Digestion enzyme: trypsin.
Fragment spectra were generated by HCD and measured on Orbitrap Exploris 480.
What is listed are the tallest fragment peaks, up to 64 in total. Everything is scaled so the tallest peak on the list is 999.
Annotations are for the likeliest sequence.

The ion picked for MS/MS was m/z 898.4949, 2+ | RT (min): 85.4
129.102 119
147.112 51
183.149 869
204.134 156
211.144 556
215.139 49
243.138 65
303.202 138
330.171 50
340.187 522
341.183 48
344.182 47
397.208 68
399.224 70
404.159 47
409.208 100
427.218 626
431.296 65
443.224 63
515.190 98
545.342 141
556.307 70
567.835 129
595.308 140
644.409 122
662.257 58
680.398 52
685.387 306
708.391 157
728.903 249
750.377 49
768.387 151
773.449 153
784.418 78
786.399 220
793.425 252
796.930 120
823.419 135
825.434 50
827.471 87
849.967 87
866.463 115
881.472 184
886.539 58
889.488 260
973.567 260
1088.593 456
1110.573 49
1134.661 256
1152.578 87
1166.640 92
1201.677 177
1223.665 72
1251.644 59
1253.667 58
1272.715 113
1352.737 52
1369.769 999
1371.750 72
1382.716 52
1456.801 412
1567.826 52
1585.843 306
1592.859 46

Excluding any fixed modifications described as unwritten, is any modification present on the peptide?
No reportable modification.

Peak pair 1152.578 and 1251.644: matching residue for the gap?
Gap of 99.066 observed, consistent with residue mass 99.068 for valine (V).

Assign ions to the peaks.
147.112  y1 +K
204.134  y2 +G
303.202  y3 +V
431.296  y4 +K
545.342  y5 +N
644.409  y6 +V
773.449  y7 +E
886.539  y8 +I
973.567  y9 +S
1088.593  y10 +D
1201.677  y11 +I
1272.715  y12 +A
1369.769  y13 +P
685.387  y13^2+
1456.801  y14 +S
728.903  y14^2+
1585.843  y15 +E
793.425  y15^2+
849.967  y16^2+ +I
211.144  b2 +PI
340.187  b3 +E
427.218  b4 +S
595.308  b6 +PA
708.391  b7 +I
823.419  b8 +D
1152.578  b11 +SIE
1251.644  b12 +V
1592.859  b15 +NKV
796.930  b15^2+
825.434  b16^2+ +G
129.102  y1-H2O
1352.737  y13-NH3
1567.826  y15-H2O
784.418  y15-H2O^2+
409.208  b4-H2O
183.149  a2
399.224  a4
680.398  a7
889.488  p-H2O^2+
397.208  internal PAID

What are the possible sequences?
PIESPAIDSIEVNKVGK
Probability: 99%

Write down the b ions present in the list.
b2, b3, b4, b6, b7, b8, b11, b12, b15 and b16.

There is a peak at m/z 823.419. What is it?
m/z 823.419 represents b8, namely the first 8 residues (PIESPAID), charge 1+.

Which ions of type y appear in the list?
y1, y2, y3, y4, y5, y6, y7, y8, y9, y10, y11, y12, y13, y14, y15 and y16.